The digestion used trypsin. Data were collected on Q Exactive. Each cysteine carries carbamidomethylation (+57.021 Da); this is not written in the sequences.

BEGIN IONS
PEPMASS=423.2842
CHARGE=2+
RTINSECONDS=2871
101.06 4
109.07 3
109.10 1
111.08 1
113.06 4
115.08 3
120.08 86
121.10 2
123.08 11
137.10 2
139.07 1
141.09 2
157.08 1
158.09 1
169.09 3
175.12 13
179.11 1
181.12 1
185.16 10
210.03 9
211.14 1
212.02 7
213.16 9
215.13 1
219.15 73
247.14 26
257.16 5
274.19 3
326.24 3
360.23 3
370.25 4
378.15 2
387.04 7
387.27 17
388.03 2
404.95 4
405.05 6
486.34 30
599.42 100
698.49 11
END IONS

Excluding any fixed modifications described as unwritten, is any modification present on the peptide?
Negative.

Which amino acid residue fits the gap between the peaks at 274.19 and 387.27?
Gap 113.08: leucine or isoleucine (L/I), residue mass 113.08.

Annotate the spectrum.
175.12 y1 | 274.19 y2 | 387.27 y3 | 486.34 y4 | 599.42 y5 | 698.49 y6 | 247.14 b2 | 360.23 b3 | 158.09 y1-NH3 | 257.16 y2-NH3 | 370.25 y3-NH3 | 219.15 a2 | 185.16 VL-CO internal | 213.16 VL internal | 326.24 LVL internal | 120.08 immonium F

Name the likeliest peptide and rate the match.
- FVLVLVR	near certain